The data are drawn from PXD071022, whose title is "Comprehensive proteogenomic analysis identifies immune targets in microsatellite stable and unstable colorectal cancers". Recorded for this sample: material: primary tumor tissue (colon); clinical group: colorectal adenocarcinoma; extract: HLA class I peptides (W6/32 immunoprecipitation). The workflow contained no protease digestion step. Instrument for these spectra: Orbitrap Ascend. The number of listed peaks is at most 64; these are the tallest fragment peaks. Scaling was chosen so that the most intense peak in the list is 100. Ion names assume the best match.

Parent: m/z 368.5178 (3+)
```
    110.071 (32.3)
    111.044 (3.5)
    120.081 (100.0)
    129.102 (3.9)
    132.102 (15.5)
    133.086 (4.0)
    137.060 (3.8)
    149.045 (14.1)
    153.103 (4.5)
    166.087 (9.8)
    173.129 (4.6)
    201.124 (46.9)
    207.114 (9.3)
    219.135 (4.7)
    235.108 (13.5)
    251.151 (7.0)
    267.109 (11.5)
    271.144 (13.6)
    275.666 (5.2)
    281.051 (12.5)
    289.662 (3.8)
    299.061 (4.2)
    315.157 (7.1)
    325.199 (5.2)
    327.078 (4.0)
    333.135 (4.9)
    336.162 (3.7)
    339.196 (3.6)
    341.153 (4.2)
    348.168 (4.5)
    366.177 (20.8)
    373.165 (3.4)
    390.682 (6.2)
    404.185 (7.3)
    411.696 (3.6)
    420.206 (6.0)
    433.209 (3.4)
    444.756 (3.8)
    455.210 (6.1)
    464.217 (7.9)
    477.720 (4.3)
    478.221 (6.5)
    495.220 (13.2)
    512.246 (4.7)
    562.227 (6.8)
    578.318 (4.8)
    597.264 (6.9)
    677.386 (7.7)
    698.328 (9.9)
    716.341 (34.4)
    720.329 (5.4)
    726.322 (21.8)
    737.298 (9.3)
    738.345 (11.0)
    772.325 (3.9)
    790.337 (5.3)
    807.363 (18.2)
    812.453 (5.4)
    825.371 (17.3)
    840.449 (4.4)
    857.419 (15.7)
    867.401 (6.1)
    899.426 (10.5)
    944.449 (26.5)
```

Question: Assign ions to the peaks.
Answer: {"132.102": "y1 +L", "219.135": "y2 +S", "366.177": "b3 +DLH", "495.220": "b4 +E", "738.345": "b6 +KD", "857.419": "y7-H2O", "348.168": "b3-H2O", "720.329": "b6-H2O", "867.401": "b7-H2O", "477.720": "b8-H2O²⁺", "201.124": "a2", "207.114": "int(FS-CO)", "235.108": "int(FS)", "251.151": "int(LH)", "267.109": "int(HE)", "110.071": "imm(H)", "120.081": "imm(F)"}

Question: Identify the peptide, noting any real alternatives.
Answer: DLHEKDFSL
Estimated confidence: 99%
Lower-ranked matches: n/a

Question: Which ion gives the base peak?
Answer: The annotation at m/z 120.081 is imm(F), which stands for the immonium ion of phenylalanine.

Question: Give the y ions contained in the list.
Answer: y1 and y2.

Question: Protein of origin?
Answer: Protein mono-ADP-ribosyltransferase PARP4 (PARP4, Q9UKK3), residues 512 to 520.

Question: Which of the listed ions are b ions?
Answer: b3, b4 and b6.